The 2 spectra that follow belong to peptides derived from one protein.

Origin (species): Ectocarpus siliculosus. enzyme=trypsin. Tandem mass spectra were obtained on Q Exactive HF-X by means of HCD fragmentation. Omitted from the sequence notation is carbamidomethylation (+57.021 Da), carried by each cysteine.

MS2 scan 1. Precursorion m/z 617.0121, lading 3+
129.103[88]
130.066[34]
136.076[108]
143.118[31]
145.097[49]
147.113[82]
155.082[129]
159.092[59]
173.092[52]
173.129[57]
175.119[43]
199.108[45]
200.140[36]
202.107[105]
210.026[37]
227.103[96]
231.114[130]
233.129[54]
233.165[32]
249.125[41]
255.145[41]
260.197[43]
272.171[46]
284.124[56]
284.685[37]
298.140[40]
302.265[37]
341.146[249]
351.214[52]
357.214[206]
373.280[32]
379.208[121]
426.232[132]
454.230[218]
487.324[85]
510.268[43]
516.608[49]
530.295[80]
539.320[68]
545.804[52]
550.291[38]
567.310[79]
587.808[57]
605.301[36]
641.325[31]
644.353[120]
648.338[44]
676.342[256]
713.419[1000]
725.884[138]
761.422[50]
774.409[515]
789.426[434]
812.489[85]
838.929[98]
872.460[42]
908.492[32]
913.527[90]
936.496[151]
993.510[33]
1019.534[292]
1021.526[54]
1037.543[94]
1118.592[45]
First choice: GIAHPEAIFTVPENILK [0.99]
Fragment assignments:
129.103[88] y1-H2O
130.066[34] ?
136.076[108] ?
143.118[31] a2
145.097[49] ?
147.113[82] y1
155.082[129] ?
159.092[59] ?
173.092[52] ?
173.129[57] ?
175.119[43] ?
199.108[45] internal PE-CO
200.140[36] ?
202.107[105] ?
210.026[37] ?
227.103[96] internal PE
231.114[130] internal FT-H2O
233.129[54] ?
233.165[32] ?
249.125[41] internal FT
255.145[41] ?
260.197[43] y2
272.171[46] ?
284.124[56] ?
284.685[37] ?
298.140[40] internal PEA
302.265[37] ?
341.146[249] internal PEN
351.214[52] a4
357.214[206] y6^2+
373.280[32] y3
379.208[121] b4
426.232[132] ?
454.230[218] internal PENI
487.324[85] y4
510.268[43] b10-H2O^2+
516.608[49] ?
530.295[80] ?
539.320[68] ?
545.804[52] ?
550.291[38] ?
567.310[79] internal PENIL
587.808[57] ?
605.301[36] b6
641.325[31] ?
644.353[120] ?
648.338[44] ?
676.342[256] b7
713.419[1000] y6
725.884[138] ?
761.422[50] ?
774.409[515] ?
789.426[434] b8
812.489[85] y7
838.929[98] ?
872.460[42] ?
908.492[32] ?
913.527[90] y8
936.496[151] b9
993.510[33] ?
1019.534[292] b10-H2O
1021.526[54] ?
1037.543[94] b10
1118.592[45] b11-H2O

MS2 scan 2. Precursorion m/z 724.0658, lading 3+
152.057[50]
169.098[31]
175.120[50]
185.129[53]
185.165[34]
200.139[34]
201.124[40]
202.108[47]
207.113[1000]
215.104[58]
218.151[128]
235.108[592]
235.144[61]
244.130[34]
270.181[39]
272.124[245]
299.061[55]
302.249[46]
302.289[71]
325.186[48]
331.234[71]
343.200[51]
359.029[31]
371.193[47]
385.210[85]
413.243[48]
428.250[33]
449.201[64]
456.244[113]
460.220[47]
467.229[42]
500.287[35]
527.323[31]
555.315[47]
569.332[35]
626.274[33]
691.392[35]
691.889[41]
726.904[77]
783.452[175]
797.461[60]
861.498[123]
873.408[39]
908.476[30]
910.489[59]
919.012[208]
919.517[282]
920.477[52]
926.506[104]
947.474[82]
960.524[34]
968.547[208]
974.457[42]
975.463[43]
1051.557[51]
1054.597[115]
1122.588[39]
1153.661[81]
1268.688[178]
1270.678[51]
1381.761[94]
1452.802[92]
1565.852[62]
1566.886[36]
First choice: AYVDGVLALDVKEFTFALAK [0.99]
Fragment assignments:
152.057[50] ?
169.098[31] ?
175.120[50] ?
185.129[53] internal LA
185.165[34] ?
200.139[34] y2-H2O
201.124[40] y2-NH3
202.108[47] ?
207.113[1000] a2
215.104[58] internal VD
218.151[128] y2
235.108[592] b2
235.144[61] ?
244.130[34] ?
270.181[39] internal GVL
272.124[245] internal VDG
299.061[55] ?
302.249[46] ?
302.289[71] ?
325.186[48] ?
331.234[71] y3
343.200[51] internal DVK
359.029[31] ?
371.193[47] internal VDGV
385.210[85] internal DGVL
413.243[48] internal LALD
428.250[33] ?
449.201[64] b4
456.244[113] ?
460.220[47] ?
467.229[42] internal FTFA
500.287[35] ?
527.323[31] ?
555.315[47] ?
569.332[35] ?
626.274[33] ?
691.392[35] y12^2+
691.889[41] y12^2+ isotope
726.904[77] y13^2+
783.452[175] y14^2+
797.461[60] y7
861.498[123] y16^2+
873.408[39] ?
908.476[30] y8-H2O
910.489[59] y17-NH3^2+
919.012[208] y17^2+
919.517[282] y17^2+ isotope
920.477[52] b17^2+
926.506[104] y8
947.474[82] ?
960.524[34] ?
968.547[208] y18^2+
974.457[42] ?
975.463[43] ?
1051.557[51] ?
1054.597[115] y9
1122.588[39] ?
1153.661[81] y10
1268.688[178] y11
1270.678[51] ?
1381.761[94] y12
1452.802[92] y13
1565.852[62] ?
1566.886[36] ?

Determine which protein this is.
Beta-hydroxyacyl-ACP dehydratase (Esi_0309_0028, D7FWP0).

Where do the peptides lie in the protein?
GIAHPEAIFTVPENILK (78-94), AYVDGVLALDVKEFTFALAK (211-230).

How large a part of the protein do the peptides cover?
They cover 16% of the protein, 37 of its 231 residues.